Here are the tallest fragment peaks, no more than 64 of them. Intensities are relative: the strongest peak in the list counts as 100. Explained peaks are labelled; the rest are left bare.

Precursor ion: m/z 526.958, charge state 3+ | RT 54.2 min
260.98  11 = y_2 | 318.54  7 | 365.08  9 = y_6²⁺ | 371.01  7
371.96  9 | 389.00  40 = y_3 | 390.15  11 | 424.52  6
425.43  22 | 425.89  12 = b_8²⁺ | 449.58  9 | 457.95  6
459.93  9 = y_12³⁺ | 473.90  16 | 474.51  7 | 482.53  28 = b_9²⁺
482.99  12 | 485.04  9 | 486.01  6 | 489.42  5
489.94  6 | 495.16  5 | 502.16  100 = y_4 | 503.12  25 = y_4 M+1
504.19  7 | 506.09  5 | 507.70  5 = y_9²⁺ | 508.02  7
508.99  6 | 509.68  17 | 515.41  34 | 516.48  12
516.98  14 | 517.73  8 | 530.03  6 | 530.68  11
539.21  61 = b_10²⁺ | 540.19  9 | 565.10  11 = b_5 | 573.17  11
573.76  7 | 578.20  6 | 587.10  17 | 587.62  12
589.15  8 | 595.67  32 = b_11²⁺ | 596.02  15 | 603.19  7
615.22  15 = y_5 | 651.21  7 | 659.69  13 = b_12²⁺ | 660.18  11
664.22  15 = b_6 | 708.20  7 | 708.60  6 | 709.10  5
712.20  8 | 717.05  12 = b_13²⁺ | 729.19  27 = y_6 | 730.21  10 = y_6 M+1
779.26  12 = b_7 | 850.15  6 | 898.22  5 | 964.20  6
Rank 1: SNHLLVDANLLQNK
Chance of being right: 99%
Elemental formula: C68H115N21O22 | Explained intensity: 51% | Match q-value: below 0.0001 | Observed mass: 1577.852 Da | Stretches of unproven order: S1-N2, H3-L5

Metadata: The sample analysed here came from Rhizobium cf. leguminosarum. Experimental condition: material: whole cell lysate; treatment: sulfoquinovose. Proteins were cut into peptides with trypsin. Spectra from LTQ Orbitrap Elite, fragmentation method CID. The fragment scans are low resolution (about ±0.5 m/z).